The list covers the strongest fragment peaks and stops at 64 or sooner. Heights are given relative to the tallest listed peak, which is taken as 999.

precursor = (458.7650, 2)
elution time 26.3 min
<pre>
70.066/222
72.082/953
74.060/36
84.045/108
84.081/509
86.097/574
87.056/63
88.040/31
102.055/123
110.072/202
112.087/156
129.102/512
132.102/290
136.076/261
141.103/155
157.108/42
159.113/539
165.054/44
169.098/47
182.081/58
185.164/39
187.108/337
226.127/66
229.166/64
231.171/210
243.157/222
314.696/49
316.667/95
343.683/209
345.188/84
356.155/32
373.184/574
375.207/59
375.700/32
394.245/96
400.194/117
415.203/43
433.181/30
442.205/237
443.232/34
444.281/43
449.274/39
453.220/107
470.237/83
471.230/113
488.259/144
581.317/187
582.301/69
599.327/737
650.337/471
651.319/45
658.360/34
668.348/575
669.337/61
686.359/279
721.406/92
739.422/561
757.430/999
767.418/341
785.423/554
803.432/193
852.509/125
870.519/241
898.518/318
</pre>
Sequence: ENRAKSVL 0.99
Elemental formula: C38H69N13O13
Explained intensity: 60%
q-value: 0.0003
Species: Homo sapiens
Marked peaks:
  72.082 imm V
  84.045 imm E-H2O
  84.081 imm K-NH3
  86.097 imm L/I
  87.056 imm N
  102.055 a1
  112.087 imm R-NH3
  132.102 y1
  159.113 int SV-CO
  169.098 int SV-H2O
  187.108 int SV
  231.171 y2
  343.683 b6++
  394.245 y7++
  400.194 b3
  453.220 b4-H2O
  471.230 b4
  581.317 b5-H2O
  582.301 b5-NH3
  599.327 b5
  658.360 a6
  668.348 b6-H2O
  669.337 b6-NH3
  686.359 b6
  757.430 a7
  767.418 b7-H2O
  785.423 b7

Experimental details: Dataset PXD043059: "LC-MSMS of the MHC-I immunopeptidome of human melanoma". The sample was sourced from Homo sapiens. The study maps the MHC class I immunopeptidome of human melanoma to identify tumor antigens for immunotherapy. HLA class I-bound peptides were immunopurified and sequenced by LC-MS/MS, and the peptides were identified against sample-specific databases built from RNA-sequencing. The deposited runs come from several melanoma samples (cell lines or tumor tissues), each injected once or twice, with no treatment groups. Sample conditions: extract: MHC class I immunoprecipitated peptides. The peptides were analyzed without enzymatic digestion. Data were collected on orbitrap.